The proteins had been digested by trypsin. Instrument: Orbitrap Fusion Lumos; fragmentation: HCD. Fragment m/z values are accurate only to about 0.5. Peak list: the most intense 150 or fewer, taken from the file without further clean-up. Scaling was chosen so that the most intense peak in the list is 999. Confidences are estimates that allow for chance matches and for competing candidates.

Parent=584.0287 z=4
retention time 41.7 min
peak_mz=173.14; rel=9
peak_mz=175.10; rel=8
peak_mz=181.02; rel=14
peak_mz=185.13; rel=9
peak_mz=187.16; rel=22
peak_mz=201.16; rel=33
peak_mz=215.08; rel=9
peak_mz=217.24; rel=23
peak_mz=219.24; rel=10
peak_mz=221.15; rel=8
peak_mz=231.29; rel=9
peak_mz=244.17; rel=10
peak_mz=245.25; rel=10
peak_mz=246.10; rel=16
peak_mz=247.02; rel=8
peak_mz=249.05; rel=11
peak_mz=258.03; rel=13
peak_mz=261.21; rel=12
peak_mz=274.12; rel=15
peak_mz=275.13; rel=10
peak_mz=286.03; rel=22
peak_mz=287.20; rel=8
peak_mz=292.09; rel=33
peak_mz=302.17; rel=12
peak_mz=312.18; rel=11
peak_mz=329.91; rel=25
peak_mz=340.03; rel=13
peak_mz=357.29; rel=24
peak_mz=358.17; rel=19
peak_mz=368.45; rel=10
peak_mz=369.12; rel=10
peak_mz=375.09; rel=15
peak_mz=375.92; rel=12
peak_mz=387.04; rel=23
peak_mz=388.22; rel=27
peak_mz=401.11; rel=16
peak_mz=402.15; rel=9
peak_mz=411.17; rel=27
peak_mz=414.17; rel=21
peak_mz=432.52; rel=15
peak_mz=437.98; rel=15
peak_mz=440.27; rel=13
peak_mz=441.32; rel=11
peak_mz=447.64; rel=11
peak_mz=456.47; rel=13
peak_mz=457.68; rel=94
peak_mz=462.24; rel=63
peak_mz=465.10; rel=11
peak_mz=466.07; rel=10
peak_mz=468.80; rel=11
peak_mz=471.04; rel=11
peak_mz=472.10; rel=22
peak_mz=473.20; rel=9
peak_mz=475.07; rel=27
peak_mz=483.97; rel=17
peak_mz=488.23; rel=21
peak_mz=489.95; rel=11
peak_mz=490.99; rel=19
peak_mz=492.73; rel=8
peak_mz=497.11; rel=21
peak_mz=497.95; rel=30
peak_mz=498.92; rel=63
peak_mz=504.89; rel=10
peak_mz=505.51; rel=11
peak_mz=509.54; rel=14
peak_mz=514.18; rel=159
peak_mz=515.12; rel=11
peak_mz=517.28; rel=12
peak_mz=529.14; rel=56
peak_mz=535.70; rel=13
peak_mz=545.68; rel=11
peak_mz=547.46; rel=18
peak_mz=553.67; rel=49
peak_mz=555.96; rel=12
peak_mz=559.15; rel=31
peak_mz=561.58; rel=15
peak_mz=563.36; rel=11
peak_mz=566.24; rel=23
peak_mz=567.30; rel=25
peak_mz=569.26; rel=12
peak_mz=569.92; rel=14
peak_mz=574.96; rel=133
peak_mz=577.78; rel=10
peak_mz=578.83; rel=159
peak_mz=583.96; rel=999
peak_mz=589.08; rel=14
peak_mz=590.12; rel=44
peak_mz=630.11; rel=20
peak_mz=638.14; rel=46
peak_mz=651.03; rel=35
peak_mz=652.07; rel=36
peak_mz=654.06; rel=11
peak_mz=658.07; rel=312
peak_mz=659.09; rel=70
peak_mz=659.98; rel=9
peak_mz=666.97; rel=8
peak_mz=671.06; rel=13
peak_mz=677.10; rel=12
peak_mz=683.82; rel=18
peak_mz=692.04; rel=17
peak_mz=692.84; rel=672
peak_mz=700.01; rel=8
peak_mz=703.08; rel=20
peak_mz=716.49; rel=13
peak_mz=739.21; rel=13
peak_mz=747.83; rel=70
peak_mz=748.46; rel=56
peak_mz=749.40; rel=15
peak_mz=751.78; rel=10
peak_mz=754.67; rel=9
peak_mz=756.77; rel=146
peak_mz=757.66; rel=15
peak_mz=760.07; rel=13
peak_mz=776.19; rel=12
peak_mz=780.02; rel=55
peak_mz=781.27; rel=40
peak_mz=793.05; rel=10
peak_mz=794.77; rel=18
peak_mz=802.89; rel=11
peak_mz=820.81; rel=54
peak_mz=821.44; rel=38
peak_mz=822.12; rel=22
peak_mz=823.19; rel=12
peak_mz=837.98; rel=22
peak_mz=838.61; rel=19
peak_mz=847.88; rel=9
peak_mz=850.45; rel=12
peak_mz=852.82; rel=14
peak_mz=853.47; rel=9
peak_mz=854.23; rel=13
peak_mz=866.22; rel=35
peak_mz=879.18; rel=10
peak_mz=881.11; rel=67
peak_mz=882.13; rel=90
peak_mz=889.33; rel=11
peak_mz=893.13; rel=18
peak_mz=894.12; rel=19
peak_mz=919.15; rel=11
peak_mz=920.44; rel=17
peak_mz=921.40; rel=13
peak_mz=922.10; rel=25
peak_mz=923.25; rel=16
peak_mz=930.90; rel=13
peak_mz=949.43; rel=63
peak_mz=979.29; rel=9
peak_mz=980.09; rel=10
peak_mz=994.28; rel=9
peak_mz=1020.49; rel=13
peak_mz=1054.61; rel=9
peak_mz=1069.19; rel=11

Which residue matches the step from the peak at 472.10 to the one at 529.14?
Subtraction gives 57.04, which matches the residue mass of glycine (G) (57.02).

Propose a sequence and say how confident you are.
REDAGEYQC[Nethylmaleimide]EISNPVSVRR
Certainty: very high, 99%

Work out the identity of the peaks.
  457.68 y8++
  514.18 y9++
  578.83 y10++
  692.84 y11++
  462.24 y11+++
  756.77 y12++
  286.03 b2+
  401.11 b3+
  472.10 b4+
  529.14 b5+
  658.07 b6+
  821.44 b7+
  949.43 b8+
  747.83 y12-H2O++
  473.20 b4+ iso1
  659.09 b6+ iso1

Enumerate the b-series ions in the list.
b2, b3, b4, b5, b6, b7 and b8.

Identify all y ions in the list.
y8, y9, y10, y11 and y12.

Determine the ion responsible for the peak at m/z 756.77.
Identity of m/z 756.77: y12++ - the last 12 residues (QCEISNPVSVRR), charge 2+.

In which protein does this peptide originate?
Cell adhesion molecule CEACAM1 (Ceacam1, P31809), residues 386 to 404.